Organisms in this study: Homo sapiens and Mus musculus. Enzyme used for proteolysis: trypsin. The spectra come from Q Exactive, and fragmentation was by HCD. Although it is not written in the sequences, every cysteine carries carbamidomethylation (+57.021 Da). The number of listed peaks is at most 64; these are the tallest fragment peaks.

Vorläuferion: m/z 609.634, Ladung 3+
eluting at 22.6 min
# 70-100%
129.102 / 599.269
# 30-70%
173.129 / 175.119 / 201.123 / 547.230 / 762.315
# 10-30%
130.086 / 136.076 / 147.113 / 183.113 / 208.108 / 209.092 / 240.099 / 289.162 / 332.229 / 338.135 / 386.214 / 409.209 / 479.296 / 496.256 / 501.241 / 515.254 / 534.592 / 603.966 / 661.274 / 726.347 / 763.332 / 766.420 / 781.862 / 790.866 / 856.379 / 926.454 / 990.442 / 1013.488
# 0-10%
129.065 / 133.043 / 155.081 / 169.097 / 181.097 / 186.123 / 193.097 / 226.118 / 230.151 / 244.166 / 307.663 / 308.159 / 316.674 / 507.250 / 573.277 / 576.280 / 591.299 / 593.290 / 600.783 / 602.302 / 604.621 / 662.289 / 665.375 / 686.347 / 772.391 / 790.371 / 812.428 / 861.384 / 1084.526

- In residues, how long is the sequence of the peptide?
  Its length is 15 residues.

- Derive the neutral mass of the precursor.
  That works out to 1825.880 Da: (m/z − 1.00728) × 3.

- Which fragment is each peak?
  147.113 y1+
332.229 y3+
479.296 y4+
665.375 y5+
766.420 y6+
926.454 y7+
1013.488 y8+
507.250 y8++
1084.526 y9+
230.151 b2+
308.159 b5++
129.102 y1-H2O+
130.086 y1-NH3+
790.371 y13-H2O++
790.866 y13-NH3++
726.347 b6-NH3+
603.966 parent-NH3+++
133.043 immonium C(cam)

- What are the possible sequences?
  TKQEQQASCTWFGKK (confidence 0.99)

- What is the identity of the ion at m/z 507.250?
  The peak at m/z 507.250 is y8++: the last 8 residues (SCTWFGKK), charge 2+.

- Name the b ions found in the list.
  b2 and b5.

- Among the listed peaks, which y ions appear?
  y1, y3, y4, y5, y6, y7, y8 and y9.

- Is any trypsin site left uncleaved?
  Missed after K2 and K14; count 2.